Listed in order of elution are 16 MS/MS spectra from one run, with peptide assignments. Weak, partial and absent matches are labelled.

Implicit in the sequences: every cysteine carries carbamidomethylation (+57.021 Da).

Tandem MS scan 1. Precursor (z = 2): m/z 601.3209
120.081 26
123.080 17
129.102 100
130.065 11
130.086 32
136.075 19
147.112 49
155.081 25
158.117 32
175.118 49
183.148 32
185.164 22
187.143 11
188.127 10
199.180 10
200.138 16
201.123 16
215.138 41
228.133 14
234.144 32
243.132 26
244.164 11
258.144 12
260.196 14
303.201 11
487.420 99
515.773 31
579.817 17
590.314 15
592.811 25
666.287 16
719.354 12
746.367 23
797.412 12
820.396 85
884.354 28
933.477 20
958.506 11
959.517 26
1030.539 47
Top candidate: [Carbamyl]-KPITEIQDSK (confidence 99%)
Share of listed intensity explained: 41% | Cleavages seen: 7 of 9 | From protein: Nuclear valosin-containing protein-like (NVL, O15381) | Protein positions: 199-208 | Order not shown by the fragments: I6-D8
Ion assignments: 147.112: y1 +K; 234.144: y2 +S; 590.314: y5 +IQD; 719.354: y6 +E; 820.396: y7 +T; 933.477: y8 +I; 1030.539: y9 +P; 515.773: y9++; 129.102: y1-H2O; 130.086: y1-NH3; 592.811: prec-NH3++

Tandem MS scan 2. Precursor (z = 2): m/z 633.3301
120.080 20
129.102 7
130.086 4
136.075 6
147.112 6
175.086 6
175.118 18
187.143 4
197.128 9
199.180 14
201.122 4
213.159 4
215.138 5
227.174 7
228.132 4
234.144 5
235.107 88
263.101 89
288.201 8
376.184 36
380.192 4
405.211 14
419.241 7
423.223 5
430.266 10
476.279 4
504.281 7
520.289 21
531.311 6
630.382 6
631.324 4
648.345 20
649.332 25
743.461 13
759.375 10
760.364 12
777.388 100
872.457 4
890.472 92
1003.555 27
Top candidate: DFLLQQ[Deamidated]TMLR (confidence 50%) or DFLLQ[Deamidated]QTMLR (confidence 50%)
From protein: Lactoylglutathione lyase (GLO1, Q04760) | Protein positions: 29-38
Ion assignments, assuming the first: 175.118: y1 +R; 288.201: y2 +L; 419.241: y3 +M; 520.289: y4 +T; 649.332: y5 +Q[Deamidated]; 777.388: y6 +Q; 890.472: y7 +L; 1003.555: y8 +L; 263.101: b2 +DF; 376.184: b3 +L; 631.324: y5-H2O; 759.375: y6-H2O; 760.364: y6-NH3; 380.192: y6-H2O++; 872.457: y7-H2O; 235.107: a2; 199.180: int. LL-CO; 227.174: int. LL; 120.080: imm(F)

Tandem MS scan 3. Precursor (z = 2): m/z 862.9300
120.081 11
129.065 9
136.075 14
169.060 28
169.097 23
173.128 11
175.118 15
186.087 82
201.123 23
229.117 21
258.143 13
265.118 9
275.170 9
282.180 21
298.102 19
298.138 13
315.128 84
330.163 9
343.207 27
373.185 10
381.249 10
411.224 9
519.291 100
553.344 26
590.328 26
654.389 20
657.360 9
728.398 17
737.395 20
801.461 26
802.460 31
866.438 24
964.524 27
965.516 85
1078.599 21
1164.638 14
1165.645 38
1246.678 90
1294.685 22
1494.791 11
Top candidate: GQEYPAIVEFAPFQK at M+1 (confidence 90%)
Share of listed intensity explained: 59% | Cleavages seen: 8 of 14 | From protein: Regulator of nonsense transcripts 3B (UPF3B, Q9BZI7) | Protein positions: 124-138 | Order not shown by the fragments: G1-Q2, P5-V8, P12-F13, Q14-K15
Ion assignments: 275.170: y2 +QK; 519.291: y4 +PF; 590.328: y5 +A; 737.395: y6 +F; 866.438: y7 +E; 1246.678: y11; 186.087: b2 +GQ; 315.128: b3 +E; 258.143: y2-NH3; 169.060: b2-NH3; 298.102: b3-NH3; 169.097: int. PA; 201.123: int. VE-CO; 229.117: int. VE; 282.180: int. PAI; 373.185: int. PFQ; 381.249: int. PAIV; 657.360: int. PAIVEF; 120.081: imm(F); 136.075: imm(Y)

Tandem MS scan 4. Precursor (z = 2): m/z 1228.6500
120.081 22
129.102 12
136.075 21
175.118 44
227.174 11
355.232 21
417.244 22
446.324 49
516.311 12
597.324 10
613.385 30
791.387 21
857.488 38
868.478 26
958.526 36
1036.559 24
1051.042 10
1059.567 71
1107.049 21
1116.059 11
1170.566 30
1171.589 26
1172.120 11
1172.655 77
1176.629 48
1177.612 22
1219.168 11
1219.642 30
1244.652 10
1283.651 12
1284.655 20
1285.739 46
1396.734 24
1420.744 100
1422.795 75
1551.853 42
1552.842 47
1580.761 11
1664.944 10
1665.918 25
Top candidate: LLQYSDALEHLLTTGQGVVLER at M+1 (confidence 90%)
Share of listed intensity explained: 60% | Cleavages seen: 14 of 21 | From protein: NADH dehydrogenase [ubiquinone] 1 alpha subcomplex subunit 10, mitochondrial (NDUFA10, O95299) | Protein positions: 140-161 | Order not shown by the fragments: Y4-D6, G15-V18, L20-E21
Ion assignments: 175.118: y1 +R; 417.244: y3 +LE; 516.311: y4 +V; 857.488: y8; 958.526: y9 +T; 1059.567: y10 +T; 1172.655: y11 +L; 1285.739: y12 +L; 1422.795: y13 +H; 1551.853: y14 +E; 1664.944: y15 +L; 868.478: y16++ +A; 1051.042: y19++ +YSD; 227.174: b2 +LL; 355.232: b3 +Q; 791.387: b7; 1170.566: b10 +LEH; 1283.651: b11 +L; 1396.734: b12 +L; 1219.168: prec-H2O++; 1219.642: prec-NH3++; 136.075: imm(Y); 1284.655: b11 isotope

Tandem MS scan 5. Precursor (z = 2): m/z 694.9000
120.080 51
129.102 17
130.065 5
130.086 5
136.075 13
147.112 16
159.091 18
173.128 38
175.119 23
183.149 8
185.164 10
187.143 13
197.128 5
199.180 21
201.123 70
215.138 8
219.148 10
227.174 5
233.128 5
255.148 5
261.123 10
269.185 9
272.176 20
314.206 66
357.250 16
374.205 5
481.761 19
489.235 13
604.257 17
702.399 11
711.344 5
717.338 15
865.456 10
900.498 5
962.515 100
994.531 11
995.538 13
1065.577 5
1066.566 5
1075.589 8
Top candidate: SLLIPYLDN[Deamidated]LVK (confidence 99%)
Share of listed intensity explained: 65% | Cleavages seen: 6 of 11 | From protein: Importin-5 (IPO5, O00410) | Protein positions: 476-487 | Order not shown by the fragments: S1-L2, L7-V11
Ion assignments: 147.112: y1 +K; 702.399: y6; 865.456: y7 +Y; 962.515: y8 +P; 481.761: y8++; 1075.589: y9 +I; 201.123: b2 +SL; 314.206: b3 +L; 129.102: y1-H2O; 130.086: y1-NH3; 173.128: a2; 199.180: int. LL-CO; 227.174: int. LL; 233.128: int. PY-CO; 261.123: int. PY; 374.205: int. IPY; 489.235: int. PYLD; 604.257: int. PYLDN[Deamidated]; 717.338: int. PYLDN[Deamidated]L; 136.075: imm(Y)

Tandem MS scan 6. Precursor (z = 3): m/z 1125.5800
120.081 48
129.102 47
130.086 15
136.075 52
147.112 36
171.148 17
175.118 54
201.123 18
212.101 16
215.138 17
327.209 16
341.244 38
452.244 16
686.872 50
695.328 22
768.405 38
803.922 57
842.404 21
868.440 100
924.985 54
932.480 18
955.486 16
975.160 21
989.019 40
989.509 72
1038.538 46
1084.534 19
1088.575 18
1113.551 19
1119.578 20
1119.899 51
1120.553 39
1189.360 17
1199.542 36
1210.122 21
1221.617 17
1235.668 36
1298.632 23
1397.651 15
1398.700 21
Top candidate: RGLPQLGTLGAGNHYAEIQVVDEIFNEYAAK at M+1 (confidence 90%)
Share of listed intensity explained: 67% | Cleavages seen: 16 of 30 | From protein: RNA-splicing ligase RtcB homolog (RTCB, Q9Y3I0) | Protein positions: 214-244 | Order not shown by the fragments: R1-L3, P4-N13, N26-E27, Y28-A30
Ion assignments: 147.112: y1 +K; 452.244: y4 +YAA; 695.328: y6 +NE; 842.404: y7 +F; 955.486: y8 +I; 1084.534: y9 +E; 1199.542: y10 +D; 1298.632: y11 +V; 327.209: b3 +RGL; 1235.668: b13; 686.872: b14++ +H; 768.405: b15++ +Y; 803.922: b16++ +A; 868.440: b17++ +E; 924.985: b18++ +I; 989.019: b19++ +Q; 1038.538: b20++ +V; 1210.122: b23++ +VDE; 129.102: y1-H2O; 130.086: y1-NH3; 201.123: y2-NH3; 1119.578: prec-NH3+++; 215.138: int. TL; 120.081: imm(F); 136.075: imm(Y)

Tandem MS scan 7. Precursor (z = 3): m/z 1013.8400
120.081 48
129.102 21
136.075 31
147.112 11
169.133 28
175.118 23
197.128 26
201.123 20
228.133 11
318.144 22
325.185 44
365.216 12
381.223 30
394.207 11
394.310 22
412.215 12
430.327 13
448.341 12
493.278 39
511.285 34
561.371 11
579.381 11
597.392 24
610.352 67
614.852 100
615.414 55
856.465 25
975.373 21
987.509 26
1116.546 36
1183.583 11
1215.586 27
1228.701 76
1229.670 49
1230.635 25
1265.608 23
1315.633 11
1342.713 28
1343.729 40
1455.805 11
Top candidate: PVQSVVPEM[Oxidation]EESGAQLLLEMLTFNPHK (confidence 90%)
Share of listed intensity explained: 48% | Cleavages seen: 12 of 26 | From protein: Cyclin-dependent kinase 4 (CDK4, P11802) | Protein positions: 256-282 | Order not shown by the fragments: P1-V2, P7-Q15, L21-N24, P25-H26
Ion assignments: 147.112: y1 +K; 381.223: y3 +PH; 856.465: y7; 987.509: y8 +M; 1116.546: y9 +E; 1342.713: y11 +LL; 1455.805: y12 +L; 1215.586: y21++; 197.128: b2 +PV; 325.185: b3 +Q; 412.215: b4 +S; 511.285: b5 +V; 610.352: b6 +V; 129.102: y1-H2O; 1183.583: y21-CH4SO++; 394.207: b4-H2O; 493.278: b5-H2O; 169.133: a2; 228.133: int. VQ; 120.081: imm(F)

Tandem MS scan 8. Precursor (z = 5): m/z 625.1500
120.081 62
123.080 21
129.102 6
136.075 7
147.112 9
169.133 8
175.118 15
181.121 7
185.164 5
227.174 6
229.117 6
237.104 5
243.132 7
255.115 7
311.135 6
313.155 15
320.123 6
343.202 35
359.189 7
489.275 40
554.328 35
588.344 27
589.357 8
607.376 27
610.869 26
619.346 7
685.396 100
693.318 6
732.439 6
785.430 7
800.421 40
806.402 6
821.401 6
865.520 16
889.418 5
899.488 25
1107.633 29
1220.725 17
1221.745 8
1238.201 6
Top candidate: IGLVRPGTALELLEAQAATGFIVDPVSNLR at M+1 (confidence 75%) or IGLVRPGTALELLEAQ[Deamidated]AATGFIVDPVSNLR (confidence 10%)
From protein: Desmoplakin (DSP, P15924) | Protein positions: 2280-2309
Ion assignments, assuming the first: 175.118: y1 +R; 489.275: y4 +SNL; 588.344: y5 +V; 685.396: y6 +P; 343.202: y6++; 800.421: y7 +D; 899.488: y8 +V; 865.520: b9; 554.328: b11++ +LE; 1220.725: b12 +L; 610.869: b12++; 227.174: int. LL; 243.132: int. LE; 120.081: imm(F)

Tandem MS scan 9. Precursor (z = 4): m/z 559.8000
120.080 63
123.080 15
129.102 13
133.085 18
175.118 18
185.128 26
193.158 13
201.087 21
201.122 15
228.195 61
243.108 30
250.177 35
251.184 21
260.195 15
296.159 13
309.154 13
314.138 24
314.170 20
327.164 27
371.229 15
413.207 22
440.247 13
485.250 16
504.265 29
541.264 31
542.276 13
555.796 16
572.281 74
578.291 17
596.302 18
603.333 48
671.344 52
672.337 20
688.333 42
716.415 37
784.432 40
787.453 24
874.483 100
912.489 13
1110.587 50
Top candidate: EALAQTVLAEVPTQLVSYFR at M+1 (confidence 65%) or EALAQ[Deamidated]TVLAEVPTQLVSYFR (confidence 25%)
From protein: Copine-1 (CPNE1, Q99829) | Protein positions: 495-514
Ion assignments, assuming the first: 175.118: y1 +R; 485.250: y3 +YF; 572.281: y4 +S; 671.344: y5 +V; 784.432: y6 +L; 912.489: y7 +Q; 1110.587: y9 +PT; 555.796: y9++; 201.087: b2 +EA; 314.170: b3 +L; 296.159: b3-H2O; 596.302: b6-H2O; 309.154: int. PTQ-H2O; 327.164: int. PTQ; 440.247: int. PTQL; 120.080: imm(F)
Likely co-fragmented peptide: NQAVQFISALVDELK, charge 3, m/z 558.97; its peaks: 243.108: b2; 260.195: y2; 504.265: y4; 603.333: y5; 716.415: y6; 787.453: y7; 874.483: y8

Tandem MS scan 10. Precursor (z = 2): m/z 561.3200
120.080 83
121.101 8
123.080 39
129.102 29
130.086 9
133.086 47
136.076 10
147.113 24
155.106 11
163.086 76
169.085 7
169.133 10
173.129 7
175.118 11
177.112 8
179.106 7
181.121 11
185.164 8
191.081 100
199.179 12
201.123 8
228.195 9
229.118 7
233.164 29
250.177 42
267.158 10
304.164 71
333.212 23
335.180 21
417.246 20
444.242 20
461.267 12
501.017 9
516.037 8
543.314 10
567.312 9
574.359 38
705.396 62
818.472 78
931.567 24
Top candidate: [Carbamyl]-FLLMLQSVK (confidence 99%)
Share of listed intensity explained: 65% | Cleavages seen: 7 of 8 | Order not shown by the fragments: S7-V8
Ion assignments: 147.113: y1 +K; 333.212: y3 +SV; 461.267: y4 +Q; 574.359: y5 +L; 705.396: y6 +M; 818.472: y7 +L; 931.567: y8 +L; 191.081: b1 +[Carbamyl]-F; 304.164: b2 +L; 417.246: b3 +L; 129.102: y1-H2O; 130.086: y1-NH3; 444.242: y4-NH3; 163.086: a1; 120.080: imm(F)

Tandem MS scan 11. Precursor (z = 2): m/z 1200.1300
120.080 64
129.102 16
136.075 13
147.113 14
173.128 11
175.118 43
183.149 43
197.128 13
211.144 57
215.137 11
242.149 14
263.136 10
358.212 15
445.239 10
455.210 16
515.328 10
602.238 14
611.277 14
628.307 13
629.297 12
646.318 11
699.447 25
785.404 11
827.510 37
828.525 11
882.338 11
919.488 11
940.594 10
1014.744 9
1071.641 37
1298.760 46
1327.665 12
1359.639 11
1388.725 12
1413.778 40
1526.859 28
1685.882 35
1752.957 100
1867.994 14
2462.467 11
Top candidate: PLFSSNPELDNLMIQAIQVLR at M+1 (confidence 80%) or PLFSSN[Deamidated]PELDNLMIQAIQVLR (confidence 10%)
Ion assignments, assuming the first: 175.118: y1 +R; 515.328: y4 +QVL; 699.447: y6 +AI; 827.510: y7 +Q; 940.594: y8 +I; 1071.641: y9 +M; 1298.760: y11 +NL; 1413.778: y12 +D; 1526.859: y13 +L; 1752.957: y15 +PE; 211.144: b2 +PL; 358.212: b3 +F; 445.239: b4 +S; 646.318: b6 +SN; 1327.665: b12; 628.307: b6-H2O; 629.297: b6-NH3; 183.149: a2; 242.149: int. IQ; 455.210: int. PELD; 120.080: imm(F)

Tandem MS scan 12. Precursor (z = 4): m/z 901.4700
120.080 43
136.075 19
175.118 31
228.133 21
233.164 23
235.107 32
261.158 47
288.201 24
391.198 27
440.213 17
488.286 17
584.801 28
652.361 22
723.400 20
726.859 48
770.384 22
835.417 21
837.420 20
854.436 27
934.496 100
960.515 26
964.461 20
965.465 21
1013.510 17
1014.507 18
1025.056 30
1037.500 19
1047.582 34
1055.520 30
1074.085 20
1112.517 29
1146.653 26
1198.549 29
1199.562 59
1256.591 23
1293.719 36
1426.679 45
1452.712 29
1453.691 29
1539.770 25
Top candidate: LPENVVAMSNLSEAVQDADLLVFVIPHQFIHR at M+1 (confidence 70%) or LPENVVAMSNLSEAVQ[Deamidated]DADLLVFVIPHQFIHR (confidence 15%)
From protein: Glycerol-3-phosphate dehydrogenase 1-like protein (GPD1L, Q8N335) | Protein positions: 71-102
Ion assignments, assuming the first: 175.118: y1 +R; 934.496: y7; 1047.582: y8 +I; 1146.653: y9 +V; 1293.719: y10 +F; 960.515: y16++; 1074.085: y18++ +VQ; 652.361: b6; 723.400: b7 +A; 854.436: b8 +M; 1055.520: b10 +SN; 837.420: b8-NH3; 1037.500: b10-H2O; 440.213: int. PENV; 120.080: imm(F)

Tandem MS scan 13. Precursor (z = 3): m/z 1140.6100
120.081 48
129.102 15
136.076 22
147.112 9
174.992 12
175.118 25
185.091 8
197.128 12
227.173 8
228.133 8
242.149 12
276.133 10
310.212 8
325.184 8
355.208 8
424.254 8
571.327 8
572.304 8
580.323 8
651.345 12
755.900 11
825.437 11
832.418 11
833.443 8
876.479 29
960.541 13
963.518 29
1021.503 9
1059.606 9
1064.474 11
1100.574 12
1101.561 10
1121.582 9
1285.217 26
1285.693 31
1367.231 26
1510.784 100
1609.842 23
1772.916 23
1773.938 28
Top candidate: LGSSAASLYPVLN[Deamidated]FLLYVPELAHSPLYIQDK (confidence 60%) or LGSSAASLYPVLNFLLYVPELAHSPLYIQDK at M+1 (confidence 25%)
From protein: GPI-anchor transamidase component PIGS (PIGS, Q96S52) | Protein positions: 311-341
Ion assignments, assuming the first: 147.112: y1 +K; 876.479: y7; 963.518: y8 +S; 1100.574: y9 +H; 1510.784: y13; 755.900: y13++; 1609.842: y14 +V; 1772.916: y15 +Y; 1285.693: y22++; 1367.231: y23++ +Y; 129.102: y1-H2O; 832.418: b9-H2O; 185.091: int. SP; 197.128: int. PV; 227.173: int. LL; 242.149: int. IQ; 310.212: int. PVL; 572.304: int. PVLN[Deamidated]F; 120.081: imm(F); 136.076: imm(Y)

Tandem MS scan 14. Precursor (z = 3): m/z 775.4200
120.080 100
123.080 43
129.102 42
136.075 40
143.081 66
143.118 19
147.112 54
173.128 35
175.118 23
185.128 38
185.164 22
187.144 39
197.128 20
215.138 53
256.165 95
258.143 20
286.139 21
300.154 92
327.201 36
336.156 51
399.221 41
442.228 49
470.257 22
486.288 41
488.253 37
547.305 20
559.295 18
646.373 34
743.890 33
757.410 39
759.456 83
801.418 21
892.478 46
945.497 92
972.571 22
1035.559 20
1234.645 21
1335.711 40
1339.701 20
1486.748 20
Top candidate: [Carbamyl]-VLADVAIIFSGLHPTNFPIEK (confidence 99%)
Share of listed intensity explained: 57% | Cleavages seen: 10 of 20 | From protein: RNA polymerase II subunit A C-terminal domain phosphatase (CTDP1, Q9Y5B0) | Protein positions: 633-653 | Order not shown by the fragments: A6-I8, S10-H13, P14-F17, P18-E20
Ion assignments: 147.112: y1 +K; 486.288: y4 +PIE; 945.497: y8; 1339.701: y12; 1486.748: y13 +F; 743.890: y13++; 892.478: y16++ +AII; 143.081: b1 +[Carbamyl]-V; 256.165: b2 +L; 327.201: b3 +A; 442.228: b4 +D; 129.102: y1-H2O; 258.143: y2-H2O; 1234.645: y11-H2O; 185.128: int. LA; 286.139: int. ADV; 300.154: int. LAD; 399.221: int. LADV; 120.080: imm(F)

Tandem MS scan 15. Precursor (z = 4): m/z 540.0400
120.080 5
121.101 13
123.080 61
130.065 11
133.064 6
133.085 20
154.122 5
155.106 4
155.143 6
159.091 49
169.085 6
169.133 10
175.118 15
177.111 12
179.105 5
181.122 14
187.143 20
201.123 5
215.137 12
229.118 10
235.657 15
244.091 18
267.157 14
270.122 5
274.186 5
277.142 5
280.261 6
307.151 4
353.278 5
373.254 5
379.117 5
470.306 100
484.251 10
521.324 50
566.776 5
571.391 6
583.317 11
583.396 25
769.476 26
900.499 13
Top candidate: TLWTVLDAIDQMWLPVVR at M+1 (confidence 60%) or TLWTVLDAIDQ[Deamidated]MWLPVVR (confidence 30%)
Ion assignments, assuming the first: 175.118: y1 +R; 274.186: y2 +V; 373.254: y3 +V; 470.306: y4 +P; 235.657: y4++; 583.396: y5 +L; 769.476: y6 +W; 215.137: b2 +TL; 484.251: b4-H2O; 583.317: b5-H2O; 187.143: a2; 201.123: int. TV; 229.118: int. LD; 244.091: int. DQ; 159.091: imm(W)

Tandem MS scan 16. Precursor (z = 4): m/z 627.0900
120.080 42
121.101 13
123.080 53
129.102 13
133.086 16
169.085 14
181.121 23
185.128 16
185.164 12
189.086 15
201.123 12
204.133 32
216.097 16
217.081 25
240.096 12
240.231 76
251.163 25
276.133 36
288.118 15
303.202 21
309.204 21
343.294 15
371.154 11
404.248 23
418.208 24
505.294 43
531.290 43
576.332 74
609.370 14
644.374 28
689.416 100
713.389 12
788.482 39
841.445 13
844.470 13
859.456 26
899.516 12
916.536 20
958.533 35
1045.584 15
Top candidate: AAFQIISQVISEATEQVLATTVGK at M+1 (confidence 90%)
Share of listed intensity explained: 70% | Cleavages seen: 14 of 23 | From protein: A-kinase anchor protein 1, mitochondrial (AKAP1, Q92667) | Protein positions: 347-370 | Order not shown by the fragments: A1-Q4, S7-Q8, I10-T14, G23-K24
Ion assignments: 204.133: y2 +GK; 303.202: y3 +V; 404.248: y4 +T; 505.294: y5 +T; 576.332: y6 +A; 689.416: y7 +L; 788.482: y8 +V; 916.536: y9 +Q; 1045.584: y10 +E; 418.208: b4; 531.290: b5 +I; 644.374: b6 +I; 859.456: b8 +SQ; 958.533: b9 +V; 129.102: y1-H2O; 899.516: y9-NH3; 713.389: b7-H2O; 841.445: b8-H2O; 185.128: int. LA; 189.086: int. SE-CO; 201.123: int. IS; 216.097: int. SQ; 217.081: int. SE; 276.133: int. FQ; 288.118: int. SEA; 120.080: imm(F)

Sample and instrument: Sample: Homo sapiens. Sample details: run type: fraction series; strain: HEK293; material: cells; dose: 1 mg peptide; fraction: 02. Protease for the digest: trypsin. Fragmentation mode: HCD.